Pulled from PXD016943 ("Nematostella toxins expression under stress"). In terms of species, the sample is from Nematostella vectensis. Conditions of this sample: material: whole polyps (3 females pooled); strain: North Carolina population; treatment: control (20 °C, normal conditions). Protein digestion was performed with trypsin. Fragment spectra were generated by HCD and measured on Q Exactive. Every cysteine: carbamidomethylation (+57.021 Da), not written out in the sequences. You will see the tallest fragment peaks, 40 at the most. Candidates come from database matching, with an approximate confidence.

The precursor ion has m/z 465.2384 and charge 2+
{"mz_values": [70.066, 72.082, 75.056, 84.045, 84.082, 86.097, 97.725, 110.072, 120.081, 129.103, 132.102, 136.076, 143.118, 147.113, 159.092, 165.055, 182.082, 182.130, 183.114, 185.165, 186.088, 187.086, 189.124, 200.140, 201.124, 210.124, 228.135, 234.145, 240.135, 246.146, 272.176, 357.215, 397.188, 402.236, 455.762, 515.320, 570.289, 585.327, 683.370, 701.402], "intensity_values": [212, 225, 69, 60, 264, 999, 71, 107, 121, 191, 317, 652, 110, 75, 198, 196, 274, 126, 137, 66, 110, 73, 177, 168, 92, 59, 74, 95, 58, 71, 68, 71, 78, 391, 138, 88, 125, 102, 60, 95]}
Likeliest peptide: KEVIDYY (tentative)
Peak identities: 72.082 is V immonium, 84.045 is E-H2O immonium, 84.082 is K-NH3 immonium, 86.097 is L/I immonium, 136.076 is Y immonium, 182.082 is y1, 240.135 is b2-H2O, 357.215 is b3, 585.327 is b5